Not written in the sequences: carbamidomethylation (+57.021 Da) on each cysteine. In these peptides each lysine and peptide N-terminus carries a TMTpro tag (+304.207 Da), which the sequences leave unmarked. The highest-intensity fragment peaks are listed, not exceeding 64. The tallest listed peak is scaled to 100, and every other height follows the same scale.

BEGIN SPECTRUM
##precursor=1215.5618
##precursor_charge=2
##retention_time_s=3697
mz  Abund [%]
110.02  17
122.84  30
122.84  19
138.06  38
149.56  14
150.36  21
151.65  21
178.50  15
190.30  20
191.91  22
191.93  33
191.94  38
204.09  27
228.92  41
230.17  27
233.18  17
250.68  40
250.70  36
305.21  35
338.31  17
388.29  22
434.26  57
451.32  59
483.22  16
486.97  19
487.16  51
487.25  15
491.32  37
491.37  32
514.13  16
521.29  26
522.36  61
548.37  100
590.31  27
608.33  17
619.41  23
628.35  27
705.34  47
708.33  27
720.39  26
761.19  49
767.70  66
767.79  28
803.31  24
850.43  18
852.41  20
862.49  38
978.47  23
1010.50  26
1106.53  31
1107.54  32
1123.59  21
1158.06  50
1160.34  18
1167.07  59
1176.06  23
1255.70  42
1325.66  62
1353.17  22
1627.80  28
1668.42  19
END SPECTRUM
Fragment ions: 451.32 is y1; 522.36 is y2; 1010.50 is y6; 1123.59 is y7; 1627.80 is y12; 434.26 is b1; 521.29 is b2; 803.31 is b4; 590.31 is b3-H3PO4; 705.34 is b4-H3PO4; 305.21 is intact tag
Peptide candidates: {"ESS(ph)DSTNTTIEDEDAK": "85%", "ESSDS(ph)TNTTIEDEDAK": "10%"}
Positional isomers that this scan does not fully resolve.
Share of listed intensity explained: 21%
Cleavages seen: 7 of 15
Organism: Mus musculus
Neutral mass: 2429.109 Da
Residues the ladder does not order: S3-D4, S5-T9, E11-D14

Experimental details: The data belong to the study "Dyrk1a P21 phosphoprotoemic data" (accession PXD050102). The analysed material came from Mus musculus. The sample: material: whole brain; time: postnatal day 21; extract: phosphopeptide immunoaffinity enrichment. The peptides result from digestion with trypsin. Mass spectrometer Orbitrap Fusion, fragmentation HCD.